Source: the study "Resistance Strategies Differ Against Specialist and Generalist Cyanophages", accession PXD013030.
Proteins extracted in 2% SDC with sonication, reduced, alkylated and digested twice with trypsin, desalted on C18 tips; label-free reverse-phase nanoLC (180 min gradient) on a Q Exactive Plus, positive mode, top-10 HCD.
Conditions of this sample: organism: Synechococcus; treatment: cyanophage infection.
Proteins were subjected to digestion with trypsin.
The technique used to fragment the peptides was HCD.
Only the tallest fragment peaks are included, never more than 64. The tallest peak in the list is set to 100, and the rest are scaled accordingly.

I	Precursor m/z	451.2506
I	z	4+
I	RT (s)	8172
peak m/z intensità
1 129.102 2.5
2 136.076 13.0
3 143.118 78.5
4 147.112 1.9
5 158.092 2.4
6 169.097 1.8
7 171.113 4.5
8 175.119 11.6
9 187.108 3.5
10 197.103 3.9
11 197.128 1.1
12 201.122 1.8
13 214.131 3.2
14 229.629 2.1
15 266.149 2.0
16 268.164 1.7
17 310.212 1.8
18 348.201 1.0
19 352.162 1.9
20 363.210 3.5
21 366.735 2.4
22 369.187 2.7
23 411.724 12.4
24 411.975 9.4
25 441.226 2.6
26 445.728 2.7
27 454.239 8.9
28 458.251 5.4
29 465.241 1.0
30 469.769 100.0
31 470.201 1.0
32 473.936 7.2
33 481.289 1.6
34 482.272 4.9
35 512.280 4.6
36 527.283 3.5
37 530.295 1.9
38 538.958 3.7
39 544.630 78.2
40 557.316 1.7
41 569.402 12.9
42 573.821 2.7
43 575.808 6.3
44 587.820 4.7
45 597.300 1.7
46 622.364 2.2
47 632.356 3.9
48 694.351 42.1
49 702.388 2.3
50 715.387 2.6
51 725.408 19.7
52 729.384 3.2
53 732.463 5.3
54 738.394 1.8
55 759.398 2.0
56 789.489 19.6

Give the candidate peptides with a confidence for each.
(cam)-IPDRLPDGRPAVPWR - highly likely

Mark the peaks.
143.118 a1; 158.092 y1-17; 169.097 internal PA; 171.113 b1; 175.119 y1; 197.128 internal VP; 214.131 internal GR; 229.629 y3(2+); 268.164 b2; 363.210 y6(2+); 369.187 internal PDR; 441.226 y3-17; 458.251 y3; 469.769 y8(2+); 473.936 y12(3+); 482.272 internal PDRL; 512.280 y13(3+); 527.283 y9(2+); 544.630 y14(3+); 557.316 y4; 575.808 y10(2+); 587.820 b10(2+); 632.356 y11(2+); 694.351 internal PDRLPD; 725.408 y6; 759.398 y13-17(2+)

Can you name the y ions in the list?
y1, y3, y4, y6, y8, y9, y10, y11, y12, y13 and y14.

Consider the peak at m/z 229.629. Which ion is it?
Identity of m/z 229.629: y3(2+) - the last 3 residues (PWR), charge 2+.

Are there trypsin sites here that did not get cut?
Cleavage did not occur after R4; the total is 1.

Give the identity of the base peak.
The peak at m/z 469.769 is y8(2+): the last 8 residues (GRPAVPWR), charge 2+.